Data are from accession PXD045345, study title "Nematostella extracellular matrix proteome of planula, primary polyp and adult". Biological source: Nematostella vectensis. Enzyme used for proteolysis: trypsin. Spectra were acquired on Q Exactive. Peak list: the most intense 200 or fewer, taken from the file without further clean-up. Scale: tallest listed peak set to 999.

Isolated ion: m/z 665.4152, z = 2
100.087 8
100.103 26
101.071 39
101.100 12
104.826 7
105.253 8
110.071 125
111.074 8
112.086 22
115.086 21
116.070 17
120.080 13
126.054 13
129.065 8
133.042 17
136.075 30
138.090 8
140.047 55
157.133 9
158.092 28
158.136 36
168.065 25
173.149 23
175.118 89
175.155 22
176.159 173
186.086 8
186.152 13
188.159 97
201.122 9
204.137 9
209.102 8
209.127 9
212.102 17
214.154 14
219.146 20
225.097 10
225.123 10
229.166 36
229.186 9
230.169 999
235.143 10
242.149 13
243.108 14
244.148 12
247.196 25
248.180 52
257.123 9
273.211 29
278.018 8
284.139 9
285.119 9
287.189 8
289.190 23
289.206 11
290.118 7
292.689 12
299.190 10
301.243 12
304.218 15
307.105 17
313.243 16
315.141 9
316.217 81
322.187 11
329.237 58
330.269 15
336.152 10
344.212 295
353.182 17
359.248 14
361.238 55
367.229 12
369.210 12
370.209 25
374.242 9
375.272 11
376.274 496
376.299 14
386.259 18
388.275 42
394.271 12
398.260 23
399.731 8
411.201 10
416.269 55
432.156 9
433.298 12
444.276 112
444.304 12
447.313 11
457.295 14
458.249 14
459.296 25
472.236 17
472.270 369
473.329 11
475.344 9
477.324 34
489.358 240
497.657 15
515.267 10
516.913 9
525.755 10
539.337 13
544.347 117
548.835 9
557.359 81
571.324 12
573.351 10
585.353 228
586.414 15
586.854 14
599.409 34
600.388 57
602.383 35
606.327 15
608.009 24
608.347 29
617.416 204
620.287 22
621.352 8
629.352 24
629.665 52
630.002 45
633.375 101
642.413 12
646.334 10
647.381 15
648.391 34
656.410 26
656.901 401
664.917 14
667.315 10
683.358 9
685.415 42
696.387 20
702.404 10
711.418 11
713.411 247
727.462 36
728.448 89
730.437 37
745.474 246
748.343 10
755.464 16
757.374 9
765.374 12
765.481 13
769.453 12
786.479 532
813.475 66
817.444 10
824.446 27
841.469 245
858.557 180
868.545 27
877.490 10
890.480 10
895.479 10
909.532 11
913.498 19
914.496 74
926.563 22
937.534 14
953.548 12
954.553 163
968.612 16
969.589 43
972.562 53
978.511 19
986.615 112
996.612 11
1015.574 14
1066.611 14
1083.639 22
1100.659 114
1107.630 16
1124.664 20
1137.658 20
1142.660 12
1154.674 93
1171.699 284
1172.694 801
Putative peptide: [TMT6plex]-NQLQQLK[TMT6plex] (prob. 99%)
Theoretical neutral mass: 1328.8182 Da
Share of listed intensity explained: 52%
Cleavages seen: 6 of 6
Source protein: Sin3 histone deacetylase corepressor complex component SDS3 (NEMVEDRAFT_v1g182323, A7RV72)
Location: 145-151
Residues the ladder does not order: none
Peaks accounted for: 376.274 [y1] | 489.358 [y2] | 617.416 [y3] | 745.474 [y4] | 858.557 [y5] | 986.615 [y6] | 344.212 [b1] | 472.270 [b2] | 585.353 [b3] | 713.411 [b4] | 841.469 [b5] | 954.553 [b6] | 359.248 [y1-NH3] | 599.409 [y3-H2O] | 600.388 [y3-NH3] | 727.462 [y4-H2O] | 728.448 [y4-NH3] | 969.589 [y6-NH3] | 696.387 [b4-NH3] | 824.446 [b5-NH3] | 937.534 [b6-NH3] | 316.217 [a1] | 444.276 [a2] | 557.359 [a3] | 685.415 [a4] | 813.475 [a5] | 926.563 [a6] | 656.410 [parent-H2O++] | 656.901 [parent-NH3++] | 214.154 [internal-QL-CO] | 242.149 [internal-QL] | 257.123 [internal-QQ] | 370.209 [internal-QLQ] | 101.071 [imm. Q] | 230.169 [cleaved tag]